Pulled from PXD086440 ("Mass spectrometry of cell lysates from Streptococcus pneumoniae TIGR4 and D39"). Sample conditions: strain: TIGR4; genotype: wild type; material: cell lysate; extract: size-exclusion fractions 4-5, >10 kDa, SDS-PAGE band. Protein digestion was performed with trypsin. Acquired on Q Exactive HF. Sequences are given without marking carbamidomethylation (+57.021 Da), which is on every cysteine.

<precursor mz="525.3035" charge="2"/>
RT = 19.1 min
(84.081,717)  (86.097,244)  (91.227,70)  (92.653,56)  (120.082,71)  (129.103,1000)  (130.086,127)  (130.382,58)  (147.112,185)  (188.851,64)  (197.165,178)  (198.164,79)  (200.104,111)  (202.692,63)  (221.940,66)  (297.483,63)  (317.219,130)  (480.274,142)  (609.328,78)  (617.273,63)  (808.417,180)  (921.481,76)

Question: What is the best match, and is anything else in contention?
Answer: KIAQEYGLK, probability 99%

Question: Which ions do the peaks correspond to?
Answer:
  129.103 y(1)-H2O
  84.081 imm K-NH3
  86.097 imm L/I
  147.112 y(1)
  808.417 y(7)
  480.274 y(4)
  317.219 y(3)
  130.086 y(1)-NH3
  609.328 y(5)

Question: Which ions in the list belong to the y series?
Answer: y1, y3, y4, y5 and y7.

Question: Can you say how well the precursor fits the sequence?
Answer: Against the calculated m/z of 525.3031, the error is +0.7 ppm.

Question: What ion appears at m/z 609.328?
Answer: m/z 609.328, ion y(5), the last 5 residues (EYGLK), charge 1+.